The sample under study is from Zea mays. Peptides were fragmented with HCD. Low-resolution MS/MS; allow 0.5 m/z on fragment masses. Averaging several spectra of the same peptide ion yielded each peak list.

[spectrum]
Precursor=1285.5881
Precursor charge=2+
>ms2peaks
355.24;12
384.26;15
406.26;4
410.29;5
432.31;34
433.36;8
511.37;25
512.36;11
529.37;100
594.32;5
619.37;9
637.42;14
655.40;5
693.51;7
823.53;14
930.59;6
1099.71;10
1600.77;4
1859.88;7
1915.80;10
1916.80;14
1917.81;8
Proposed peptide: GPDGNTIGPSMGNSWIYMYPN[+0.9840]GLK (confidence 60%); else another sequence or form (confidence 40%)
Assignments:
mz,ion
432.31,y4
529.37,y5
823.53,y7
1099.71,y9
1915.80,y17
655.40,b7
511.37,y5-H2O
637.42,b7-H2O
433.36,y4 iso1
1916.80,y17 iso1